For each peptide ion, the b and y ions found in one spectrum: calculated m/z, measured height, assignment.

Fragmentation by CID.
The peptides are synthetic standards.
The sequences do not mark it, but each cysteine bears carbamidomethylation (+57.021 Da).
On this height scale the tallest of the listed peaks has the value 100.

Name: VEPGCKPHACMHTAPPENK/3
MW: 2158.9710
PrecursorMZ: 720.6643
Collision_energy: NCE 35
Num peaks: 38
229.118 5 b2
244.129 2 y4 2+
261.156 6 y2
326.171 1 b3
328.174 1 y6 2+
336.163 1 b6 2+
390.198 2 y3
447.227 1 y8 2+
453.219 1 b8 2+
487.251 1 y4
512.748 1 y9 2+
543.223 2 b5
584.304 19 y5
628.282 8 y11 2+
634.273 4 b11 2+
655.341 8 y6
671.318 7 b6
696.811 5 y12 2+
702.802 40 b12 2+
745.337 10 y13 2+
753.326 2 b13 2+
756.389 6 y7
788.845 12 b14 2+
809.385 3 y14 2+
837.371 10 b15 2+
889.400 4 y15 2+
893.448 6 y8
905.430 2 b8
917.911 3 y16 2+
950.419 24 b17 2+
966.437 100 y17 2+
1007.440 4 b18 2+
1024.488 6 y9
1136.498 1 b10
1184.519 1 y10
1255.556 1 y11
1489.667 1 y13
1673.734 1 b15

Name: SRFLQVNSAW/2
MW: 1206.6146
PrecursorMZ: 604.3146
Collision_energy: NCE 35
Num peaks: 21
205.097 31 y1
244.140 4 b2
276.134 9 y2
363.166 6 y3
366.214 1 b6 2+
391.209 2 b3
423.235 1 b7 2+
466.751 3 b8 2+
477.209 18 y4
502.270 31 b9 2+
504.293 14 b4
560.799 1 y9 2+
576.278 22 y5
632.352 27 b5
704.336 12 y6
731.420 39 b6
817.420 1 y7
845.463 19 b7
932.495 14 b8
964.489 5 y8
1003.532 100 b9

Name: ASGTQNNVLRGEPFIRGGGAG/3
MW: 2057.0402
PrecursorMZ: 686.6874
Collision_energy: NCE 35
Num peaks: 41
216.098 1 b3
237.625 1 y6 2+
261.119 1 y4
294.167 1 y7 2+
317.146 1 b4
318.141 1 y5
416.227 37 y9 2+
445.204 1 b5
474.242 3 y6
509.259 1 y11 2+
521.275 9 b10 2+
549.786 5 b11 2+
559.247 2 b6
587.310 25 y12 2+
587.326 25 y7
614.307 50 b12 2+
643.852 10 y13 2+
662.834 8 b13 2+
673.290 1 b7
693.386 4 y14 2+
734.394 7 y8
736.368 4 b14 2+
772.358 2 b8
792.910 3 b15 2+
807.429 27 y16 2+
831.447 100 y9
871.458 36 y17 2+
885.442 2 b9
899.471 1 b17 2+
921.982 10 y18 2+
927.982 2 b18 2+
950.493 28 y19 2+
956.493 3 b19 2+
960.490 1 y10
992.011 1 b20 2+
994.009 3 y20 2+
1017.511 7 y11
1041.544 1 b10
1098.565 1 b11
1173.612 1 y12
1227.608 14 b12

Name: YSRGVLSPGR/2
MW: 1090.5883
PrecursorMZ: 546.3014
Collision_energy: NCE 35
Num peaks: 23
175.119 23 y1
232.140 2 y2
251.103 7 b2
265.158 1 y5 2+
282.150 1 b5 2+
329.193 20 y3
343.203 8 y7 2+
382.208 30 b7 2+
407.204 23 b3
416.225 30 y4
421.254 19 y8 2+
459.246 8 b9 2+
464.225 10 b4
529.309 100 y5
563.294 49 b5
628.378 10 y6
676.378 18 b6
685.399 62 y7
763.410 46 b7
841.500 1 y8
860.462 2 b8
917.484 33 b9
928.532 3 y9

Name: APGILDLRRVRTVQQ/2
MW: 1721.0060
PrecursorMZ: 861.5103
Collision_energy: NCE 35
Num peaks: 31
275.135 1 y2
339.203 1 b4
374.203 1 y3
443.764 1 y7 2+
452.287 2 b5
475.251 1 y4
546.338 3 b10 2+
567.314 7 b6
578.357 75 y9 2+
624.388 39 b11 2+
631.352 8 y5
635.871 4 y10 2+
680.398 5 b7
692.413 3 y11 2+
724.446 8 b13 2+
730.421 11 y6
748.955 6 y12 2+
777.465 100 y13 2+
788.476 76 b14 2+
825.992 8 y14 2+
836.499 8 b8
886.522 14 y7
992.600 5 b9
1042.623 2 y8
1091.668 3 b10
1155.707 9 y9
1247.770 1 b11
1270.734 1 y10
1348.817 1 b12
1447.886 2 b13
1575.944 3 b14

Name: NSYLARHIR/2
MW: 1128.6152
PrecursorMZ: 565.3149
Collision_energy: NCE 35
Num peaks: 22
175.119 45 y1
202.082 15 b2
288.203 18 y2
291.185 8 y4 2+
326.704 5 y5 2+
353.188 5 b6 2+
365.146 49 b3
383.246 14 y6 2+
421.717 29 b7 2+
425.262 48 y3
464.777 25 y7 2+
478.230 50 b4
478.259 50 b8 2+
508.293 69 y8 2+
549.267 64 b5
581.363 13 y4
652.400 12 y5
705.368 55 b6
765.484 16 y6
842.427 31 b7
928.548 12 y7
955.511 100 b8

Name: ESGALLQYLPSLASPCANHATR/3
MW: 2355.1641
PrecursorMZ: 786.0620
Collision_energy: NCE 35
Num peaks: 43
274.103 1 b3
276.167 1 y2
335.175 1 y6 2+
345.140 1 b4
347.204 1 y3
415.190 1 y7 2+
458.225 5 b5
463.717 5 y8 2+
484.263 1 y4
507.233 4 y9 2+
571.309 7 b6
598.306 1 y5
599.293 2 y11 2+
642.809 2 y12 2+
669.343 1 y6
691.336 71 y13 2+
699.367 6 b7
747.878 24 y14 2+
829.373 74 y7
829.409 74 y15 2+
862.430 4 b8
893.439 100 y16 2+
926.426 5 y8
949.981 90 y17 2+
975.515 8 b9
1005.491 1 b19 2+
1006.523 25 y18 2+
1013.458 4 y9
1041.010 1 b20 2+
1042.041 3 y19 2+
1070.552 9 y20 2+
1072.567 1 b10
1084.495 2 y10
1091.533 1 b21 2+
1159.599 1 b11
1197.579 1 y11
1272.683 1 b12
1284.611 1 y12
1343.721 1 b13
1381.664 2 y13
1430.753 1 b14
1494.748 1 y14
1657.812 1 y15

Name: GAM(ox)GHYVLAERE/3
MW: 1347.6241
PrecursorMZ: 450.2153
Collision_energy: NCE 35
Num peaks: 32
129.066 2 b2
148.060 2 y1
217.106 2 y3 2+
235.594 3 b5 2+
252.624 12 y4 2+
276.101 5 b3
304.162 5 y2
309.166 35 y5 2+
317.126 2 b6 2+
333.123 1 b4
358.701 3 y6 2+
366.660 67 b7 2+
423.202 88 b8 2+
433.204 39 y3
458.721 18 b9 2+
470.182 5 b5
504.241 93 y4
508.762 10 y8 2+
523.242 3 b10 2+
537.272 78 y9 2+
601.293 12 b11 2+
610.790 100 y10 2+
617.325 63 y5
633.245 3 b6
646.309 1 y11 2+
716.394 3 y6
732.313 26 b7
845.397 6 b8
879.457 2 y7
916.435 1 b9
1016.516 1 y8
1073.537 1 y9

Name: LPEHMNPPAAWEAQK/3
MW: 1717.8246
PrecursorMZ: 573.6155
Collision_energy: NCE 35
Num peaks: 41
211.144 1 b2
238.129 1 y4 2+
239.126 1 b4 2+
275.171 1 y2
331.169 3 y5 2+
340.187 1 b3
346.208 3 y3
361.668 3 b6 2+
366.687 2 y6 2+
402.206 6 y7 2+
410.195 11 b7 2+
450.732 6 y8 2+
458.721 12 b8 2+
475.251 6 y4
477.246 1 b4
494.239 15 b9 2+
499.259 100 y9 2+
529.758 15 b10 2+
556.280 5 y10 2+
608.286 2 b5
621.800 1 y11 2+
622.798 3 b11 2+
661.330 14 y5
687.319 5 b12 2+
690.330 1 y12 2+
722.329 44 b6
732.367 16 y6
754.851 2 y13 2+
786.867 7 b14 2+
803.378 27 y14 2+
803.405 27 y7
819.382 2 b7
900.457 17 y8
916.435 1 b8
987.472 2 b9
997.510 2 y9
1058.509 2 b10
1111.553 1 y10
1242.594 1 y11
1244.588 1 b11
1444.668 1 b13

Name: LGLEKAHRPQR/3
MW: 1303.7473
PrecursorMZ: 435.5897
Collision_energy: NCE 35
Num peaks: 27
152.092 1 y2 2+
171.113 3 b2
175.119 1 y1
271.171 1 b5 2+
278.669 2 y4 2+
284.197 2 b3
303.178 1 y2
347.199 7 y5 2+
375.219 1 b7 2+
382.717 15 y6 2+
400.230 5 y3
413.239 3 b4
446.765 31 y7 2+
453.269 3 b8 2+
501.796 1 b9 2+
511.286 32 y8 2+
541.334 1 b5
556.331 1 y4
565.825 2 b10 2+
567.828 26 y9 2+
596.339 100 y10 2+
612.372 1 b6
693.390 1 y5
749.430 1 b7
764.427 1 y6
892.522 1 y7
905.532 1 b8

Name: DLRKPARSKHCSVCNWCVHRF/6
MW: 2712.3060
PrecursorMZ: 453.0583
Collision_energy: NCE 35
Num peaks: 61
153.754 1 y3 3+
161.597 1 y2 2+
166.086 3 y1
171.776 1 b4 3+
193.113 1 b3 2+
204.127 1 b5 3+
229.118 1 b2
230.127 2 y3 2+
240.120 1 y5 3+
257.161 1 b4 2+
279.661 2 y4 2+
279.840 2 b7 3+
302.146 4 y6 3+
305.687 1 b5 2+
308.851 1 b8 3+
322.187 6 y2
351.549 4 b9 3+
359.676 23 y5 2+
385.219 100 b3
393.504 8 y8 3+
397.235 10 b10 3+
419.256 9 b7 2+
452.716 1 y6 2+
459.246 11 y3
462.772 2 b8 2+
479.590 12 b12 3+
508.881 6 y11 3+
509.737 51 y7 2+
512.612 21 b13 3+
513.314 37 b4
526.820 7 b9 2+
558.315 15 y4
565.956 27 b14 3+
589.753 49 y8 2+
597.266 5 y13 3+
603.970 31 b15 3+
610.367 1 b5
626.277 1 y14 3+
639.287 5 y9 2+
665.997 2 b16 3+
675.365 1 b11 2+
678.310 1 y15 3+
681.404 1 b6
682.803 1 y10 2+
701.989 1 y16 3+
718.345 4 y5
719.340 2 b17 3+
734.340 1 y17 3+
752.363 1 b18 3+
762.818 1 y11 2+
768.415 1 b13 2+
777.039 1 y18 3+
831.348 1 y12 2+
837.505 1 b7
848.430 1 b14 2+
895.395 1 y13 2+
904.425 1 y6
905.452 1 b15 2+
924.537 1 b8
938.911 1 y14 2+
1018.468 1 y7